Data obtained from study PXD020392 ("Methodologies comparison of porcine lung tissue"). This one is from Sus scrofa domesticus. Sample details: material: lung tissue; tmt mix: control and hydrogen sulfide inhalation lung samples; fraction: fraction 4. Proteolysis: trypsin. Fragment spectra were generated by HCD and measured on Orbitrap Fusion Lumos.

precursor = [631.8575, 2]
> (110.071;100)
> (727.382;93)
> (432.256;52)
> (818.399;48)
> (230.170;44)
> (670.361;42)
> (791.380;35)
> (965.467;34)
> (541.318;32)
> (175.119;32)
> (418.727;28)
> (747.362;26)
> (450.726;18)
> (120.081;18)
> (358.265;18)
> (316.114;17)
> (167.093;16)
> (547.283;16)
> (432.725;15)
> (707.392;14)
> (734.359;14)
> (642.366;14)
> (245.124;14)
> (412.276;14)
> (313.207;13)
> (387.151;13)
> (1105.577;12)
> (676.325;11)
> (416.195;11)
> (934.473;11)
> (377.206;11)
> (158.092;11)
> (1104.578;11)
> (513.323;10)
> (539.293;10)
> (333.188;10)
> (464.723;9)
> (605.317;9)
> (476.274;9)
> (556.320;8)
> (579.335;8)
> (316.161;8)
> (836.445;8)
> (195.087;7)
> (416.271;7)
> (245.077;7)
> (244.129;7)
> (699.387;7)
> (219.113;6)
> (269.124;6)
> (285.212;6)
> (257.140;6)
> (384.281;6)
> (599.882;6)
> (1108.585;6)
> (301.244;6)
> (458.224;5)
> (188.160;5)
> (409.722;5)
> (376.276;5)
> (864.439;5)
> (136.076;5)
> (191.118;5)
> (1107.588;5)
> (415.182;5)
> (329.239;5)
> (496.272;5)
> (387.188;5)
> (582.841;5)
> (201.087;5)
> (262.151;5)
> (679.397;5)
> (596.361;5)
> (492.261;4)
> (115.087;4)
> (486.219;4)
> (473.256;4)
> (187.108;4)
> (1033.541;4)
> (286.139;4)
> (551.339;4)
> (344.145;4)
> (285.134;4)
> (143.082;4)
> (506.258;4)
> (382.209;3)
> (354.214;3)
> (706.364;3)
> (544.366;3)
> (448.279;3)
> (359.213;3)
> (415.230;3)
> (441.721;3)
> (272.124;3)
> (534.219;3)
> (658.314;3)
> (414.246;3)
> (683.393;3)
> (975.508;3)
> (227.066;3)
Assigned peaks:
175.119: y1 +R
556.320: y5
934.473: y8 +SYQ
329.239: b1 +(tmt)-V
416.271: b2 +S
579.335: b3 +Y
707.392: b4 +Q
975.508: b7 +PGN
158.092: y1-NH3
539.293: y5-NH3
301.244: a1
551.339: a3
679.397: a4
136.076: imm Y
230.170: cleaved tag
Sequence: (tmt)-VSYQPGNLR
How sure: 90%
Mods: a TMT 6/10/11-plex tag on the N-terminus | Theoretical neutral mass: 1261.6982 Da | Precursor mass error: +1.8 ppm | Matched intensity: 14% | Cleavages seen: 6 of 8 | Residues the ladder does not order: P5-N7
Likely also present: (tmt)-M(ox)VEEGHFAAEDVASR, 3+, precursor 631.64. Ions: y2 262.151, y3 333.188, y4 432.256, b2 476.274, y5 547.283, b3 605.317, y6 676.325, b4 734.359, y7 747.362, b5 791.380, y8 818.399, y9 965.467